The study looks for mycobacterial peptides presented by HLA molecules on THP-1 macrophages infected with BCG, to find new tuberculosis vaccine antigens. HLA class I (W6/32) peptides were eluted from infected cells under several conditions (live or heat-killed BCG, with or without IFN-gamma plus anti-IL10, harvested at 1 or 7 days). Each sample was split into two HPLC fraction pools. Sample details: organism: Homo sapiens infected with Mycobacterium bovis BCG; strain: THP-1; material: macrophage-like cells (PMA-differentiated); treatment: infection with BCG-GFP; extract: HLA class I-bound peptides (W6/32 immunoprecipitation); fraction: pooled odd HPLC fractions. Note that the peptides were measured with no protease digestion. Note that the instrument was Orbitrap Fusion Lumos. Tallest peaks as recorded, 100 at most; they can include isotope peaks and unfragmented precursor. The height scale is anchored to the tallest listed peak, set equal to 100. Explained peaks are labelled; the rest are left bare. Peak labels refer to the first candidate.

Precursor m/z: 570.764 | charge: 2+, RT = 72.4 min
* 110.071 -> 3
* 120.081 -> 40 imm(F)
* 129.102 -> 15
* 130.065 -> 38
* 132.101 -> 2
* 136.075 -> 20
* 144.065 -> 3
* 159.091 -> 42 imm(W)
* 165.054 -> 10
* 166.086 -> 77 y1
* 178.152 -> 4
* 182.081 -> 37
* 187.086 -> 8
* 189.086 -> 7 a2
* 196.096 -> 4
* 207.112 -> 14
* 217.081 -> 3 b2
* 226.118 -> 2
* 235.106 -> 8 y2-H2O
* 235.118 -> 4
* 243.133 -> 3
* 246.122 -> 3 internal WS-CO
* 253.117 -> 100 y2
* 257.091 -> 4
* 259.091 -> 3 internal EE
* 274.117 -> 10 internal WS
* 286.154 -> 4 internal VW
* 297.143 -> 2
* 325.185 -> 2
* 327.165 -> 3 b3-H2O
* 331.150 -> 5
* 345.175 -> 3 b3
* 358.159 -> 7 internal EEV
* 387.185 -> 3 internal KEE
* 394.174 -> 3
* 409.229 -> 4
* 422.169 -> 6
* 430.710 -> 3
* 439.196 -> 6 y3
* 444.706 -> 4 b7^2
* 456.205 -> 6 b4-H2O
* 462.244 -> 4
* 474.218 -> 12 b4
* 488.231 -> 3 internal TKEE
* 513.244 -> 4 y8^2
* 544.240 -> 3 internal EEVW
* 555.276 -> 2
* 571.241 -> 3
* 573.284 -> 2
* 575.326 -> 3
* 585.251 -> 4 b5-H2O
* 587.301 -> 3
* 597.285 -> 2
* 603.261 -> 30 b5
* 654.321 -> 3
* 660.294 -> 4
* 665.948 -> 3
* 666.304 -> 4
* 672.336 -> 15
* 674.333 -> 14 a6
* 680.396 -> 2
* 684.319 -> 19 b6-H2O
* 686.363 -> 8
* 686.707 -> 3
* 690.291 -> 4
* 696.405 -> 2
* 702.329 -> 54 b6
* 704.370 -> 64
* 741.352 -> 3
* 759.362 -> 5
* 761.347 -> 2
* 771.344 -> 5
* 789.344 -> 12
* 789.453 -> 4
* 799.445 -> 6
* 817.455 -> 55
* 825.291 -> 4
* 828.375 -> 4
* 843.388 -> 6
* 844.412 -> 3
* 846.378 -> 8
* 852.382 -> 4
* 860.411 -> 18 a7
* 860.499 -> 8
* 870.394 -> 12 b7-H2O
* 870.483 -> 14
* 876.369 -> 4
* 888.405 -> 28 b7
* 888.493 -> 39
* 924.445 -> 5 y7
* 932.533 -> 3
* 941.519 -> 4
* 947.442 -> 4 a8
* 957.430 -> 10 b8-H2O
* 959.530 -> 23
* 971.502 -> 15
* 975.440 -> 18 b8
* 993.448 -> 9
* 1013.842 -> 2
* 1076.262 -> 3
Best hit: DTKEEVWSF
Confidence: confident
Formula: C52H73N11O18 | Calculated mass: 1139.5135 Da | Intensity explained: 50% | Precursor neutral mass: 1139.513 Da | Order taken from the database: none